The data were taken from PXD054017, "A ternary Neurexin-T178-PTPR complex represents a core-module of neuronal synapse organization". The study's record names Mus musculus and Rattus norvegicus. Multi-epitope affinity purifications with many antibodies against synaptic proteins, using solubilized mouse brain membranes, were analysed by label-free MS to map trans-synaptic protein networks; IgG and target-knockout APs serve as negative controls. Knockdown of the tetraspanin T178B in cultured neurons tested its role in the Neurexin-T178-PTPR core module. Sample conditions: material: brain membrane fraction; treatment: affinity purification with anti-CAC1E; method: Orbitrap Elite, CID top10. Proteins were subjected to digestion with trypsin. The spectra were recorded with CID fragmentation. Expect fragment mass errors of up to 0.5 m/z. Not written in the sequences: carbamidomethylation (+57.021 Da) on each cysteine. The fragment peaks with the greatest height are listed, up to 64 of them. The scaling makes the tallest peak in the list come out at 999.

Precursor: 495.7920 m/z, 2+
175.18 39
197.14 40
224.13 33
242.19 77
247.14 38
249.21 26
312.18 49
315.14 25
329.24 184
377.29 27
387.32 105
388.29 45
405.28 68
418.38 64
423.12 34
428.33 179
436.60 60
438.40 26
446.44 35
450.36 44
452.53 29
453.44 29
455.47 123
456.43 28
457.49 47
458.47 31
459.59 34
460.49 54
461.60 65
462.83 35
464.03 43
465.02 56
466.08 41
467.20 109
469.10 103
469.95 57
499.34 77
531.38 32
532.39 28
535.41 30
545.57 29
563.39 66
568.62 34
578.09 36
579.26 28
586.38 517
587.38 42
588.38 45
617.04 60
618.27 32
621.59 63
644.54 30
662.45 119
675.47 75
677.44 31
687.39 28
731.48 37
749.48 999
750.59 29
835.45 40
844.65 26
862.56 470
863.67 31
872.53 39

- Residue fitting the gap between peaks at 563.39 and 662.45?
  Gap of 99.06 observed, consistent with residue mass 99.07 for valine (V).

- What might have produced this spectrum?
  1. KLYSAVPGR | confident, 99%

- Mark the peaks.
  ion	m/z
y1	175.18
b2-H2O	224.13
b2	242.19
y3-NH3	312.18
y3	329.24
a3	377.29
b3-H2O	387.32
b3	405.28
y4	428.33
y5	499.34
a5	535.41
b5	563.39
y6	586.38
y6 isotope	587.38
b6	662.45
y7	749.48
y7 isotope	750.59
y8	862.56
y8 isotope	863.67

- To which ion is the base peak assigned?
  What appears at m/z 749.48 is y7, namely the last 7 residues (YSAVPGR), charge 1+.

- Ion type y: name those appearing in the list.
  y1, y3, y4, y5, y6, y7 and y8.